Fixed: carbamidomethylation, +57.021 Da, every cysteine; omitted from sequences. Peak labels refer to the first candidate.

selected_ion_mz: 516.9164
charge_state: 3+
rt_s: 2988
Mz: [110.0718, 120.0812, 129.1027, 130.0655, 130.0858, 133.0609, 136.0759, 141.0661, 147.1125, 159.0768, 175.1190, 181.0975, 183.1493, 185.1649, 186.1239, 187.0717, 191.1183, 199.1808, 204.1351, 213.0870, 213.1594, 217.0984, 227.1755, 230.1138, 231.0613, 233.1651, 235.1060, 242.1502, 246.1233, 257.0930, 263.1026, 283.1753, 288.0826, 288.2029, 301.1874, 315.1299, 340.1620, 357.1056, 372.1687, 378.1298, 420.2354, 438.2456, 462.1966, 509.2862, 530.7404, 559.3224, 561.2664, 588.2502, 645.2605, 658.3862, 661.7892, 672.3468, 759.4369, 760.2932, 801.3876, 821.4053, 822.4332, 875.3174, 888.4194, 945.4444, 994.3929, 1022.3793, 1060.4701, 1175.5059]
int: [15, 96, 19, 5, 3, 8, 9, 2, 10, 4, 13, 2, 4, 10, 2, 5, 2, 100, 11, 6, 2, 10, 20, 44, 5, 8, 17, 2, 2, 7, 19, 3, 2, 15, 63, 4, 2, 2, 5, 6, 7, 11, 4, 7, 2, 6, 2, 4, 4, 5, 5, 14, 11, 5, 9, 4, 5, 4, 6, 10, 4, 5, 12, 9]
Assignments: a(2) = 199.1808; immonium F = 120.0812; y(3) = 301.1874; b(2) = 227.1755; y(1)-H2O = 129.1027; internal FD = 263.1026; internal YA = 235.1060; immonium H = 110.0718; y(6) = 672.3468; y(10) = 1060.4701; y(2) = 204.1351; y(4) = 438.2456; y(9) = 945.4444; y(1) = 147.1125; immonium Y = 136.0759; y(11) = 1175.5059; y(7) = 801.3876; y(5) = 509.2862; y(4)-H2O = 420.2354; internal FDD = 378.1298; y(8) = 888.4194; y(12)++ = 661.7892; internal YAH = 372.1687; internal DD = 231.0613; y(11)++ = 588.2502; y(1)-NH3 = 130.0858; y(3)-H2O = 283.1753; internal DDG = 288.0826; y(10)++ = 530.7404; y(2)-H2O = 186.1239
First choice: LIFDDGSEYAHPGK [99%]
Calculated monoisotopic mass: 1547.7256 Da
Error: +1.1 ppm
Intensity explained: 69%
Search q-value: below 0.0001
Source protein: Efflux transporter, RND family, MFP subunit (Pden_2941, A1B681)
Organism: Paracoccus denitrificans
Measured neutral mass: 1547.727 Da

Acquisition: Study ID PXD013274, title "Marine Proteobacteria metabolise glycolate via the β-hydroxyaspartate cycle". Sample species: Paracoccus denitrificans PD1222. Recorded for this sample: strain: PD1222; material: cells; time: mid-exponential phase; extract: SDS lysate, tryptic peptides (SP3). The peptides result from digestion with trypsin. Data acquired on Q Exactive.